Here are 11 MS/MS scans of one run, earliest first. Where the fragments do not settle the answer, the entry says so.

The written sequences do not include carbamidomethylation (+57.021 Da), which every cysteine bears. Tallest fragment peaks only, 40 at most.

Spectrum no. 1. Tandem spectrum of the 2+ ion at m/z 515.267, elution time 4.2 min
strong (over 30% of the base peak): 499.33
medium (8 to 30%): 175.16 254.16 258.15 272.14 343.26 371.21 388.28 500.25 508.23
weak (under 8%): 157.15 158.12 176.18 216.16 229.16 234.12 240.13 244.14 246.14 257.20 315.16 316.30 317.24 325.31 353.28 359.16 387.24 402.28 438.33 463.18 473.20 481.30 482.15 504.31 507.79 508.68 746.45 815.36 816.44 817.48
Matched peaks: nothing assigned
Proposed peptides: not identified

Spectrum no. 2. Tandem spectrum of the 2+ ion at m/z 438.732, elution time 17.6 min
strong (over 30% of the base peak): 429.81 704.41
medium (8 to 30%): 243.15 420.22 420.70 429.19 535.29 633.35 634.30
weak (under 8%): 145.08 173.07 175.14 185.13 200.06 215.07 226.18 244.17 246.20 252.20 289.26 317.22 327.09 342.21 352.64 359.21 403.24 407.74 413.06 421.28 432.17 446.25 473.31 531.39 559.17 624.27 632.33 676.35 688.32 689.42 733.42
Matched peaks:
ion	m/z
y3 +AAK	289.26
y5 +AL	473.31
y6 +C	633.35
y7 +A	704.41
b2 +AT	173.07
y2-H2O	200.06
b3-H2O	226.18
a2	145.08
precursor-H2O(2+)	429.81
Proposed peptides: {"ATACALAAK": "probable"}
PTMs: only the fixed ones; Explained intensity: 43%

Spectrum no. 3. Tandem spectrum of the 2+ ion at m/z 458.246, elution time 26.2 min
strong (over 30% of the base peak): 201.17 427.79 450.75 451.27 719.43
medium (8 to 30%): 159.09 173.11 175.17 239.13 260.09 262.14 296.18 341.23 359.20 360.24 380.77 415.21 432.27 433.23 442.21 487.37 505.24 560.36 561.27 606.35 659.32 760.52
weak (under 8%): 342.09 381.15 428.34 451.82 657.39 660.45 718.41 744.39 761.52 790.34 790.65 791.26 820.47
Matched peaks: nothing assigned
Proposed peptides: not identified

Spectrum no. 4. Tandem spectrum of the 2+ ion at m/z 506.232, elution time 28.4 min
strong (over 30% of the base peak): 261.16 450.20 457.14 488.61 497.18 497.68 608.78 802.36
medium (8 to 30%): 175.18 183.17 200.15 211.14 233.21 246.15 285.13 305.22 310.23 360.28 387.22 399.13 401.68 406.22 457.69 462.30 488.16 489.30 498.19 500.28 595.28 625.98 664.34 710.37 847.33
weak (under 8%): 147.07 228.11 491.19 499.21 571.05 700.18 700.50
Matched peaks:
ion	m/z
y1 +K	147.07
y2 +Y	310.23
y5 +GDI	595.28
y6 +D	710.37
b2-H2O	183.17
b4-H2O	399.13
b6-H2O	571.05
b8-H2O	847.33
y3-NH3 or y7(2+)	406.22
precursor-H2O(2+)	497.18
Proposed peptides: {"EATDGDIYK": "probable"}
PTMs: none; Explained intensity: 24%

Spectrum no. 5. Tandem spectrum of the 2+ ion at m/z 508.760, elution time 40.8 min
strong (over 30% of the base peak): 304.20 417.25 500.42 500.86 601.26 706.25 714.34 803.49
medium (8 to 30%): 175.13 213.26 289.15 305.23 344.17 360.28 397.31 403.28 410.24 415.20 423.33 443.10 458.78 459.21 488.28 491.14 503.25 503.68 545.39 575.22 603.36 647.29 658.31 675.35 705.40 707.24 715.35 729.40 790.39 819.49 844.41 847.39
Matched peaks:
ion	m/z
y1 +R	175.13
y4 +EQI	545.39
y5 +C	705.40
b5	601.26
b6 +Q	729.40
Proposed peptides: {"TPLCEQIR": "favoured"}

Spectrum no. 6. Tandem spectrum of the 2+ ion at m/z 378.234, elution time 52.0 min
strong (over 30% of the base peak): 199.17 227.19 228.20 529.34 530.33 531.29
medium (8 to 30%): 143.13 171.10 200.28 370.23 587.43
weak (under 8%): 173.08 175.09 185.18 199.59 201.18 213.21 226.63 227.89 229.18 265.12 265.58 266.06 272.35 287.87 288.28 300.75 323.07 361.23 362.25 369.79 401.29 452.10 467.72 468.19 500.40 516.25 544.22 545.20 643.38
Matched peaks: nothing assigned
Proposed peptides: no peptide assigned

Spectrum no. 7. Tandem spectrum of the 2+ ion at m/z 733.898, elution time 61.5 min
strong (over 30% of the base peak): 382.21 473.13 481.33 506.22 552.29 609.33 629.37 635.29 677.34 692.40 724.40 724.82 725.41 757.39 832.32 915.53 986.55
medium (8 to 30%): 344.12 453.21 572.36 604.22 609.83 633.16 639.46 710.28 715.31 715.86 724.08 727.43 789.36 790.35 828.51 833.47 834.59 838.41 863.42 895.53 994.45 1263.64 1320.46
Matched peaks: nothing assigned
Proposed peptides: not identified

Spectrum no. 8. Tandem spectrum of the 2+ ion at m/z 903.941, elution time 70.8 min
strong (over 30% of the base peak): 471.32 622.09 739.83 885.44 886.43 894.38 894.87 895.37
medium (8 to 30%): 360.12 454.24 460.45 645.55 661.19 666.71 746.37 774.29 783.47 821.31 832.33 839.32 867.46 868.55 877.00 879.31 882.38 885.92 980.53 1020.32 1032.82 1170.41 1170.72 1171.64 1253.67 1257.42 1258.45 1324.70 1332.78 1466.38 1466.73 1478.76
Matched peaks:
ion	m/z
y6	661.19
y12	1253.67
y13 +A	1324.70
y15 +PG	1478.76
y15(2+)	739.83
y16(2+) +S	783.47
precursor-H2O(2+)	894.87
Proposed peptides: {"LGASPGADGSAYVELGNTK": "favoured"}

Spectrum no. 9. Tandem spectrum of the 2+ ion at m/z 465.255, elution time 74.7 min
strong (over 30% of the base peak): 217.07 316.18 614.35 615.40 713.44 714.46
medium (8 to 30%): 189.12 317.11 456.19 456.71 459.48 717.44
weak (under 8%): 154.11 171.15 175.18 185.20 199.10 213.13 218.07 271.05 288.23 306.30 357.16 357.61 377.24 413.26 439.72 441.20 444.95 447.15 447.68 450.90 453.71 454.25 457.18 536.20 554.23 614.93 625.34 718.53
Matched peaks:
ion	m/z
y5	614.35
y6 +V	713.44
b2 +SE	217.07
b3 +V	316.18
b4 +P	413.26
b2-H2O	199.10
a2	189.12
a3	288.23
precursor-H2O(2+)	456.19
y6 iso1	714.46
Proposed peptides: {"SEVPAWLK": "outside chance"}

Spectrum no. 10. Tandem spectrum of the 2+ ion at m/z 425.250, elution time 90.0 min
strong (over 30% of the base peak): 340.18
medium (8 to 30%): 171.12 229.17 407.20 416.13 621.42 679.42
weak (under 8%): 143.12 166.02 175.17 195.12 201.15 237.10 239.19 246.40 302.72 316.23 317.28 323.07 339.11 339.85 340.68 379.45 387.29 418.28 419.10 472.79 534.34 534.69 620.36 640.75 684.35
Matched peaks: nothing assigned
Proposed peptides: not identified

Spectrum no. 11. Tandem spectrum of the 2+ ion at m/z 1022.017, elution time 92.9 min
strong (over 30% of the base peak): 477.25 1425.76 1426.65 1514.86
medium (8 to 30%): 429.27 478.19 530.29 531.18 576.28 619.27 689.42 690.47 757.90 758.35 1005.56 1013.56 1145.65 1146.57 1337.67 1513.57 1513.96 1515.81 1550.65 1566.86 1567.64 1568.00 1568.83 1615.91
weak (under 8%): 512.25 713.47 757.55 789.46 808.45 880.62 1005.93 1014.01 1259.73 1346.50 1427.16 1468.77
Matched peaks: nothing assigned
Proposed peptides: not identified

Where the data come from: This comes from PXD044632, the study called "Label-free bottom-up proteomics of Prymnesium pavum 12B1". Sample: Prymnesium parvum. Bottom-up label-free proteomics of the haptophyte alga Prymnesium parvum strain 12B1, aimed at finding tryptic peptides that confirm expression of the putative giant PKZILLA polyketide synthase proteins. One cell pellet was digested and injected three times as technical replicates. Sample details: strain: 12B1; material: lyophilized cell pellet; extract: tryptic peptides (urea/SDS lysate). The proteins underwent trypsin digestion. How were the spectra acquired? On Orbitrap Fusion, using CID. Fragment tolerance: 0.5 m/z.